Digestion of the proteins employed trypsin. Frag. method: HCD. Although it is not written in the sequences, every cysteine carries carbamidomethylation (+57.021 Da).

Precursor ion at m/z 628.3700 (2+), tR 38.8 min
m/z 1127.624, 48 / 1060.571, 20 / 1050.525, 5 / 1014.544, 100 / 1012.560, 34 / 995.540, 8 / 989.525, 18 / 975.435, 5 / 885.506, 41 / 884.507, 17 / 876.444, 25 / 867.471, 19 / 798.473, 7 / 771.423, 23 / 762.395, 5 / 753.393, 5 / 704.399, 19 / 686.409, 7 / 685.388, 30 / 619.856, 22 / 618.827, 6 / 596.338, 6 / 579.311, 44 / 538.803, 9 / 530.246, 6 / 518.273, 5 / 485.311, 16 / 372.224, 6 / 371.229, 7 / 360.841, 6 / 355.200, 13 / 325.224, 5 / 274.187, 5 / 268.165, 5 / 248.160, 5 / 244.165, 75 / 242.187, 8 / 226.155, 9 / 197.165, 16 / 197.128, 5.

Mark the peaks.
226.155 y2-H2O, 242.187 b2, 244.165 y2, 355.200 y3-NH3, 371.229 b3, 372.224 y3, 485.311 y4, 596.338 y5-H2O, 619.856 precursor-NH3 2+, 685.388 y6, 771.423 b7, 798.473 y7, 867.471 b8-NH3, 884.507 b8, 885.506 y8, 995.540 b9-NH3, 1012.560 b9, 1014.544 y9, 1127.624 y10

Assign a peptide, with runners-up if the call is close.
KIESIAELQPK
Certainty: confident, 99%

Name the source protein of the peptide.
SLIT and NTRK-like protein 5 (SLITRK5, O94991), residues 397 to 407.

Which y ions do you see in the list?
y2, y3, y4, y6, y7, y8, y9 and y10.

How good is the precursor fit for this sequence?
The deviation from the calculated m/z of 628.3665 is +5.6 ppm.

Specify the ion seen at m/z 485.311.
At m/z 485.311 the ion is y4, which denotes the last 4 residues (LQPK), charge 1+.